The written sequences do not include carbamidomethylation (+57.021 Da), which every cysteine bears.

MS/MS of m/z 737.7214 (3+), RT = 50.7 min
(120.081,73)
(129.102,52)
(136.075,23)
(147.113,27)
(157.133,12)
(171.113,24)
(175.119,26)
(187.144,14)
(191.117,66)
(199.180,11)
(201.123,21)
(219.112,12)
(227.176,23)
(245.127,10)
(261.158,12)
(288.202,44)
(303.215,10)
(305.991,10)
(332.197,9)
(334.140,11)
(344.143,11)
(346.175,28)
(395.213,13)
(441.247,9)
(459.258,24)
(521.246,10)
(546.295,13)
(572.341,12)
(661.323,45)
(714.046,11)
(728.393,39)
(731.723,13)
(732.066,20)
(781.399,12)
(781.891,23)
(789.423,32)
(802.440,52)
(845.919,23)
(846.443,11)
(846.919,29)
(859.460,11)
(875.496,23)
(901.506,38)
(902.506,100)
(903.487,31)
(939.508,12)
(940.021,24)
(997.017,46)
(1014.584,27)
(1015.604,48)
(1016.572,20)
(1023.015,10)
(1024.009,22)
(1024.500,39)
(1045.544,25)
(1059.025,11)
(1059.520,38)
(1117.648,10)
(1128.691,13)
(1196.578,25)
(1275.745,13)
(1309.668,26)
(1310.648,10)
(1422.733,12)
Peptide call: AFDEYGRPFLIIKDQDRK
How sure: 0.99
Mods: none; Precursor mass error: -2.7 ppm; Share of listed intensity explained: 52%; From protein: T-complex protein 1 subunit epsilon (CCT5, P48643); Neutral mass: 2210.142 Da
Peaks accounted for: 120.081 [immonium F], 129.102 [y_1-18], 136.075 [immonium Y], 147.113 [y_1], 191.117 [a_2], 199.180 [int. LI-28], 219.112 [b_2], 227.176 [int. LI], 245.127 [int. PF], 261.158 [int. FL], 303.215 [y_2], 334.140 [b_3], 395.213 [y_6(2+)], 546.295 [y_4], 661.323 [y_5], 714.046 [y_17(3+)], 731.723 [precursor-18(3+)], 789.423 [y_6], 902.506 [y_7], 939.508 [y_15(2+)], 997.017 [y_16(2+)], 1015.604 [y_8], 1024.009 [b_17-18(2+)], 1024.500 [b_17-17(2+)], 1128.691 [y_9], 1196.578 [b_10], 1275.745 [y_10], 1309.668 [b_11], 1422.733 [b_12]

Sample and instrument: The analysed material came from Homo sapiens. Fragmentation = HCD.